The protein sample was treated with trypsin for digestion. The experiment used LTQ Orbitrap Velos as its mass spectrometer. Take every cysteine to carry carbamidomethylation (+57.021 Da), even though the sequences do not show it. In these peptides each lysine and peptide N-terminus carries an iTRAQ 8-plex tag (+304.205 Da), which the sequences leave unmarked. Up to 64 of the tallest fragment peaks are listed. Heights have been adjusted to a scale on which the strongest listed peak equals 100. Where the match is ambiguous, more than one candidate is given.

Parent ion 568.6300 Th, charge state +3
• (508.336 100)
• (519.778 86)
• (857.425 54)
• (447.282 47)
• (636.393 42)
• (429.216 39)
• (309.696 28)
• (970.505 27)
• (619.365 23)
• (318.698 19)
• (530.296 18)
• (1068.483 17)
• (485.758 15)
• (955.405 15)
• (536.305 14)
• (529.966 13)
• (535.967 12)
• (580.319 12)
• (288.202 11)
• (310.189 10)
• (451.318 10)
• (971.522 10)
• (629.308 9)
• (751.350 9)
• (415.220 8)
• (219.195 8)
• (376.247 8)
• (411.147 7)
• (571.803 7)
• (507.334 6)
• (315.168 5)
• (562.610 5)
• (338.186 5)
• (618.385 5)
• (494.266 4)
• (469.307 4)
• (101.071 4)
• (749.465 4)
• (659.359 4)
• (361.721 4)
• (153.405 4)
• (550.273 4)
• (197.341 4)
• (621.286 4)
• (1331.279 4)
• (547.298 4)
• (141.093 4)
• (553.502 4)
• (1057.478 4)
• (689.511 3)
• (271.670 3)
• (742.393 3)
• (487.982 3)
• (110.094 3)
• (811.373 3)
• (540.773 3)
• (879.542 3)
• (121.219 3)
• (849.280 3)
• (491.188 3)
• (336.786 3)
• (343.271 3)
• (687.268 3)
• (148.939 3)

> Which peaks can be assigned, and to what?
101.071: immonium Q, 310.189: y3-NH3^2, 318.698: y3^2, 376.247: b1, 447.282: b2, 451.318: y1, 508.336: y2, 535.967: parent-H3PO4^3, 536.305: parent-H3PO4^3 isotope, 580.319: y8-H3PO4^2, 618.385: y3-H2O, 619.365: y3-NH3, 629.308: y8^2, 636.393: y3, 659.359: b4, 749.465: y4, 857.425: b6-H3PO4, 955.405: b6, 970.505: b7-H3PO4, 1068.483: b7

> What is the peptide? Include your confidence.
AAPDS[Phospho]ELQGK
Probability: 0.99

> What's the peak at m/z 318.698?
The peak at m/z 318.698 comes from y3^2, that is, the last 3 residues (QGK), charge 2+.

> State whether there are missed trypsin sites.
There are none.

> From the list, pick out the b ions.
b1, b2, b4, b6 and b7.

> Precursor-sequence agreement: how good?
A theoretical m/z of 568.6324 puts the error at -4.1 ppm.